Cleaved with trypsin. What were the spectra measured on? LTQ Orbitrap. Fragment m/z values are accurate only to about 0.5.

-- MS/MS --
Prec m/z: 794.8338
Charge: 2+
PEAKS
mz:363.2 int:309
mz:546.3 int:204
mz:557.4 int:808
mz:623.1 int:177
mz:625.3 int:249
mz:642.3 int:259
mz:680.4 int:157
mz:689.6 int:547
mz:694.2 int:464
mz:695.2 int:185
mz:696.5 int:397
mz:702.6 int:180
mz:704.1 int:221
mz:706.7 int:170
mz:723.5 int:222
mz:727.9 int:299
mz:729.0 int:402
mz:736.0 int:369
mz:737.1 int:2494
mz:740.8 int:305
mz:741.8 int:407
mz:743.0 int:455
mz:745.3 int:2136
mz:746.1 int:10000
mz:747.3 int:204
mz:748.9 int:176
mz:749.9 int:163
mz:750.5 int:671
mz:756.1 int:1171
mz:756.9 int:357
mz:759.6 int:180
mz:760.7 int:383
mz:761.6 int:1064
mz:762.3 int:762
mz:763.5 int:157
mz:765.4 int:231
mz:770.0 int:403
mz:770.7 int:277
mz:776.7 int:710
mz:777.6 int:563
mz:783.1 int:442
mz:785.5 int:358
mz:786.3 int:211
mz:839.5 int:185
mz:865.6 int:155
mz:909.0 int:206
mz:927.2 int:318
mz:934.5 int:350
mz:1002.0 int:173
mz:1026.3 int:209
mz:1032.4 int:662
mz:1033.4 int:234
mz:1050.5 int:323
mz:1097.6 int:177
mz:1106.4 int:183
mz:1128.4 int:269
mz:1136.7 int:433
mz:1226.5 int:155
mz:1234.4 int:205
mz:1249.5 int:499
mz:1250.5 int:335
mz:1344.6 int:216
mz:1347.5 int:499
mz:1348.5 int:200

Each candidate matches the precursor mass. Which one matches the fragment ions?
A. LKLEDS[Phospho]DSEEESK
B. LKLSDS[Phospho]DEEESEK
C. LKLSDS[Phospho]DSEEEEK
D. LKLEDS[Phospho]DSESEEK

Candidate B.

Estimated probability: 98%
Peak assignments:
- y3, 363.2
- b5, 557.4
- precursor-H3PO4^2, 746.1
- y6, 750.5
- b7, 839.5
- y8-H3PO4, 934.5
- y8, 1032.4
- y8+i, 1033.4
- b10-H3PO4, 1128.4
- y10, 1234.4
- y11-H3PO4, 1249.5
- y11-H3PO4+i, 1250.5
- b12-H3PO4, 1344.6
- y11, 1347.5
- y11+i, 1348.5